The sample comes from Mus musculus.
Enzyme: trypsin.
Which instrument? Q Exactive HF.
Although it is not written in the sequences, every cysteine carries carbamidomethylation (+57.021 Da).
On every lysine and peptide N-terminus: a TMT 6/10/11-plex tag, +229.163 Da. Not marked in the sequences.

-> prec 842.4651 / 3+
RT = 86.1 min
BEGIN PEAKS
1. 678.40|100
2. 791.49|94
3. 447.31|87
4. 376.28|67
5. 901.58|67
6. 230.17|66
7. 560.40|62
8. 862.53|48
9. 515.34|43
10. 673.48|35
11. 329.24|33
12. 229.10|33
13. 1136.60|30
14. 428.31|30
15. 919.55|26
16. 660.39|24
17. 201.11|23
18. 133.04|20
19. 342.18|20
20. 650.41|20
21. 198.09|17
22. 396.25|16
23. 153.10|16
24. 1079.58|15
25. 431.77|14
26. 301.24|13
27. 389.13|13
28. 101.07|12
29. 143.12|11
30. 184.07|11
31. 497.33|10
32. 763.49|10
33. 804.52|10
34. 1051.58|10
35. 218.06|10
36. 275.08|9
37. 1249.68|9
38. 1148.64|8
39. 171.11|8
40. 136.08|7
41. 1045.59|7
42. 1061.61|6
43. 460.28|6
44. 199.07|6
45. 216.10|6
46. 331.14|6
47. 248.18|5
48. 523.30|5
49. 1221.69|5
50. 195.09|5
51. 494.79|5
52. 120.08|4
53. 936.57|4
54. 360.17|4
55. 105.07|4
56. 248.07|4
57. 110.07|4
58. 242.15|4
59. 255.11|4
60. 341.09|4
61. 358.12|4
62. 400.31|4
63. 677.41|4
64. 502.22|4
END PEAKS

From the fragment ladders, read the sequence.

The uncharged mass of the precursor at m/z 842.4651 (3+) is 2524.373 Da.

y-ion series, C-terminus onward, starting at 19.018 (water plus a proton):
y1 376.28: +357.26 = K(+229.16)
y2 447.31: +71.03 = A
y3 560.40: +113.09 = L/I
y4 673.48: +113.08 = L/I
y5 804.52: +131.04 = M
y6 901.58: +97.06 = P
y7 1061.61: +160.03 = C(+57.02)
y8 1148.64: +87.03 = S
From: last y ion; to: whole peptide (MH+); difference: 1376.74 = an unresolved gap

Reading the b ions from the N-terminus, with a proton (1.007) as the start:
b1 329.24: +328.23 = V with the terminal +229.16
b2 428.31: +99.07 = V
b3 515.34: +87.03 = S
b4 678.40: +163.06 = Y
b5 791.49: +113.09 = L/I
b6 862.53: +71.04 = A
b7 919.55: +57.02 = G
b8 1079.58: +160.03 = C(+57.02)
b9 1136.60: +57.02 = G
b10 1249.68: +113.08 = L/I

Given the precursor mass, the b ion at 1249.68 and the y ion at 1148.64 break bonds that are 128.07 apart: Q

The matched sequence, VVSYLAGCGLQSCPMLLAK, has a theoretical mass of 2524.362 Da. Note that the steps do not separate L from I.

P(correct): 0.99
Fragment assignments:
| m/z | ion |
|---|---|
| 101.07 | immonium Q |
| 133.04 | immonium C(cam) |
| 136.08 | immonium Y |
| 143.12 | int(GL-CO) |
| 171.11 | int(GL) |
| 198.09 | int(QS-H2O) |
| 201.11 | int(PM-CO) |
| 216.10 | int(QS) |
| 218.06 | int(GC) |
| 229.10 | int(PM) |
| 230.17 | tag ion |
| 242.15 | int(LQ) |
| 248.07 | int(SC) |
| 275.08 | int(GCG) |
| 301.24 | a1 |
| 329.24 | b1 |
| 331.14 | int(CGL) |
| 342.18 | int(PML) |
| 376.28 | y1 |
| 389.13 | int(CPM) |
| 400.31 | a2 |
| 428.31 | b2 |
| 447.31 | y2 |
| 497.33 | b3-H2O |
| 502.22 | int(CPML) |
| 515.34 | b3 |
| 560.40 | y3 |
| 650.41 | a4 |
| 660.39 | b4-H2O |
| 673.48 | y4 |
| 678.40 | b4 |
| 763.49 | a5 |
| 791.49 | b5 |
| 804.52 | y5 |
| 862.53 | b6 |
| 901.58 | y6 |
| 919.55 | b7 |
| 1051.58 | a8 |
| 1061.61 | y7 |
| 1079.58 | b8 |
| 1136.60 | b9 |
| 1148.64 | y8 |
| 1221.69 | a10 |
| 1249.68 | b10 |